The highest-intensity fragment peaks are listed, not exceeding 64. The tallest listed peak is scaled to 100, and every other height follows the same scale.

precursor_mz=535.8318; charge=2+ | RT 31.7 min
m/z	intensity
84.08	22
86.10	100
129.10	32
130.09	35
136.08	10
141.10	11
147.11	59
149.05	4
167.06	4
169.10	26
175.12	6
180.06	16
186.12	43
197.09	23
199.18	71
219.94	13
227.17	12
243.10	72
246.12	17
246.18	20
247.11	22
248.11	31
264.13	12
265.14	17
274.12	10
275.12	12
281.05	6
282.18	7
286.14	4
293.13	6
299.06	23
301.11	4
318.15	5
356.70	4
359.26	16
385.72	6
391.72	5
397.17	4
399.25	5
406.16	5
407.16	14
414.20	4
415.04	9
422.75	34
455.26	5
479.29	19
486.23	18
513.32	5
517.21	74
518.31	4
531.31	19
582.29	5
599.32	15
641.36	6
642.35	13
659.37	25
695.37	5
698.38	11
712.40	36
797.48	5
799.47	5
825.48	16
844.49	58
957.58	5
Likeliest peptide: LIK(cam)QGDIVK
Chance of being right: 0.90
Modified residues: carbamidomethylation on K3 | Molecular formula: C48H87N13O14 | Intensity explained: 53% | Cleavages seen: 7 of 8 | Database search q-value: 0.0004 | From protein: ATP synthase subunit alpha, mitochondrial (blw, P35381) | Location: 123-131 | Taxon: Drosophila melanogaster | Observed mass: 1069.649 Da | Residues the ladder does not order: G5-D6
Peak assignments: 84.08 K-NH3 immonium | 86.10 L/I immonium | 129.10 y1-H2O+ | 130.09 y1-NH3+ | 147.11 y1+ | 199.18 a2+ | 227.17 b2+ | 246.18 y2+ | 286.14 GDI internal | 301.11 QGD internal | 356.70 b6++ | 359.26 y3+ | 414.20 QGDI internal | 422.75 y7++ | 479.29 y8++ | 486.23 K(cam)QGD internal | 531.31 y5+ | 641.36 y6-H2O+ | 642.35 y6-NH3+ | 659.37 y6+ | 695.37 b6-NH3+ | 712.40 b6+ | 797.48 a7+ | 825.48 b7+ | 844.49 y7+ | 957.58 y8+

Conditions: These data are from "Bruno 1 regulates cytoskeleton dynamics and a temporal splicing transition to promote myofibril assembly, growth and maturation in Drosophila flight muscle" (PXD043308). Origin (species): Drosophila melanogaster. The sample: material: flight muscle. Proteolysis was carried out with trypsin. The spectra come from Q Exactive HF, and fragmentation was by HCD.